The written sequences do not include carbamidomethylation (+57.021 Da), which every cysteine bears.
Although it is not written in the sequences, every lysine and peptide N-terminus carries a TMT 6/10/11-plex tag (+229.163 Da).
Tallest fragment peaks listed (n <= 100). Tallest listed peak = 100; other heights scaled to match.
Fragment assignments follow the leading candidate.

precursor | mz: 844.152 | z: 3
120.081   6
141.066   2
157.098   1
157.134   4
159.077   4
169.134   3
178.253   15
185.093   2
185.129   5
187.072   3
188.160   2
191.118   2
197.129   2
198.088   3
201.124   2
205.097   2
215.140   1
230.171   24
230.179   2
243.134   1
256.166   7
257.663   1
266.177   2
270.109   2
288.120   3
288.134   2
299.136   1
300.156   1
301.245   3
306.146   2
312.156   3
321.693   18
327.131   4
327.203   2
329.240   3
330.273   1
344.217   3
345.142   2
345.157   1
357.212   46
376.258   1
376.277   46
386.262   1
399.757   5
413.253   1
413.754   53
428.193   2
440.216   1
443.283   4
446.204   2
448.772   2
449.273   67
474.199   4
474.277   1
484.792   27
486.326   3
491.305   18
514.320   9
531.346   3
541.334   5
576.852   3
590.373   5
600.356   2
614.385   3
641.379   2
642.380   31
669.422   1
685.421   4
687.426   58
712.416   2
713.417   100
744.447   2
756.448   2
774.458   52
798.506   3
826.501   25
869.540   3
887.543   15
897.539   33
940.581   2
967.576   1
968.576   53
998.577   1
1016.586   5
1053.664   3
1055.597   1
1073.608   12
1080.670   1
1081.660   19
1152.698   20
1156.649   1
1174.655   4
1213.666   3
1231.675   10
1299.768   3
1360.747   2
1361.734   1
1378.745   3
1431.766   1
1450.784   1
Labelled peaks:
* 376.277 = y1 +K
* 491.305 = y2 +D
* 590.373 = y3 +V
* 687.426 = y4 +P
* 344.217 = y4 2+
* 774.458 = y5 +S
* 887.543 = y6 +I
* 1016.586 = y7 +E
* 1073.608 = y8 +G
* 1174.655 = y9 +T
* 1231.675 = y10 +G
* 1378.745 = y11 +F
* 329.240 = b1 +V
* 386.262 = b2 +G
* 443.283 = b3 +G
* 514.320 = b4 +A
* 642.380 = b5 +Q
* 713.417 = b6 +A
* 826.501 = b7 +I
* 897.539 = b8 +A
* 968.576 = b9 +A
* 1081.660 = b10 +L
* 1152.698 = b11 +A
* 1299.768 = b12 +F
* 474.277 = y2-NH3
* 669.422 = y4-H2O
* 756.448 = y5-H2O
* 869.540 = y6-H2O
* 998.577 = y7-H2O
* 1055.597 = y8-H2O
* 1156.649 = y9-H2O
* 1213.666 = y10-H2O
* 1360.747 = y11-H2O
* 1431.766 = y12-H2O
* 301.245 = a1
* 486.326 = a4
* 614.385 = a5
* 685.421 = a6
* 798.506 = a7
* 940.581 = a9
* 1053.664 = a10
* 141.066 = internal GT-H2O
* 157.098 = internal SP-CO
* 157.134 = internal AI-CO
* 159.077 = internal GT
* 169.134 = internal PV-CO
* 185.093 = internal SP
* 185.129 = internal AI
* 187.072 = internal GE
* 197.129 = internal PV
* 201.124 = internal IS
* 205.097 = internal FG
* 215.140 = internal EI-CO
* 243.134 = internal EI
* 256.166 = internal AIA
* 270.109 = internal TGE-H2O
* 288.120 = internal TGE
* 288.134 = internal FGT-H2O
* 300.156 = internal GEI
* 306.146 = internal FGT
* 312.156 = internal PVD
* 327.203 = internal AIAA
* 345.142 = internal GTGE
* 120.081 = Imm-F
* 230.171 = whole tag
Proposed peptide: VGGAQAIAALAFGTGEISPVDK
Probability correct: 0.99
Competing matches: none close
Formula: C108[13C]8H190N26[15N]2O34
Monoisotopic mass: 2529.4208 Da
Backbone bonds with an ion: 21 of 21
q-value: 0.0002

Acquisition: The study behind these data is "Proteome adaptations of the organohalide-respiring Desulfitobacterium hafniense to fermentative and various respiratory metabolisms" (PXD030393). Sample from Desulfitobacterium hafniense DCB-2. Protease: trypsin. Fragmentation was carried out by HCD, with Orbitrap Fusion Lumos as the instrument.